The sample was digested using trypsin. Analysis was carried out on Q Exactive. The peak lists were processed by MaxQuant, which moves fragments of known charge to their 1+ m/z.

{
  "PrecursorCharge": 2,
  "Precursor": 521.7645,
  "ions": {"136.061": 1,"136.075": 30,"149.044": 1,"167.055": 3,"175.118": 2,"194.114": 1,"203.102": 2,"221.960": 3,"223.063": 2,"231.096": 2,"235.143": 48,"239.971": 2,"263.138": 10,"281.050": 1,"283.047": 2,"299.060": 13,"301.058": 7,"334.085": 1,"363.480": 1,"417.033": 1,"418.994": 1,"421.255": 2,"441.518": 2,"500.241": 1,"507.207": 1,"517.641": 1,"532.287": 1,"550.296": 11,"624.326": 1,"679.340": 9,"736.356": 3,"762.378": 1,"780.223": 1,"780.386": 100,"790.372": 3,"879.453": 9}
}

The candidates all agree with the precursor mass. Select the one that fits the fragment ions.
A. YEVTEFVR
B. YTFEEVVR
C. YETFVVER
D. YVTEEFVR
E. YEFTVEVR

D

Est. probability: 0.99
Assignments: y_6 = 780.386; a_2 = 235.143; imm. Y = 136.075; y_4 = 550.296; b_2 = 263.138; y_7 = 879.453; y_5 = 679.340; int. TE = 231.096; y_1 = 175.118; y_3 = 421.255; int. TE-CO = 203.102; y_6-H2O = 762.378; y_4-H2O = 532.287; int. TEEF = 507.207